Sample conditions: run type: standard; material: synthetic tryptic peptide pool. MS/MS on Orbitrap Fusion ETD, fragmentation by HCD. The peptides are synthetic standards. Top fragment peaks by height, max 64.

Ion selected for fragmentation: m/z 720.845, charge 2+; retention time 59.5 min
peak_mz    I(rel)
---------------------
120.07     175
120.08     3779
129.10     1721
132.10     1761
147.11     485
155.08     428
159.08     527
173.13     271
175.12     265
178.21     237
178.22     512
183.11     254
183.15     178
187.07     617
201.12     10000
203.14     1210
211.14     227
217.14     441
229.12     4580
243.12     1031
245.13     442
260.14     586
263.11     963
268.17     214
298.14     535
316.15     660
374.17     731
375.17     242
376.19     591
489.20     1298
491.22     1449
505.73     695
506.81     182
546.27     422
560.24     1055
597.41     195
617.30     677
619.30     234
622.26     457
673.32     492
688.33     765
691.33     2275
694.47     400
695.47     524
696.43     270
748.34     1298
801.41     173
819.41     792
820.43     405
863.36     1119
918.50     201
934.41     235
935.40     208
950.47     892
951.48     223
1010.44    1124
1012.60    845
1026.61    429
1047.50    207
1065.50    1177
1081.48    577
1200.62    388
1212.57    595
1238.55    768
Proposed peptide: DLFDMKPFEDAL
Conf.: confident, 99%
Mods: none; Molecular formula: C66H97N13O21S; Calculated mass: 1439.6643 Da; Cleavages seen: 7 of 11; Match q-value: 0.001; Termini: one end was not made by the enzyme
Ions assigned: 120.08 -> F immonium, 132.10 -> y1, 159.08 -> int(DA-28), 187.07 -> int(DA), 201.12 -> a2, 203.14 -> y2, 217.14 -> int(PF-28), 229.12 -> b2, 245.13 -> int(PF), 260.14 -> int(MK), 263.11 -> int(FD), 374.17 -> int(PFE), 375.17 -> int(DMK), 376.19 -> b3, 489.20 -> int(PFED), 491.22 -> b4, 560.24 -> int(PFEDA), 622.26 -> b5, 673.32 -> y6-18, 691.33 -> y6, 801.41 -> y7-18, 950.47 -> y8, 951.48 -> y8 iso1, 1047.50 -> y9-18, 1065.50 -> y9, 1212.57 -> y10, 1238.55 -> b10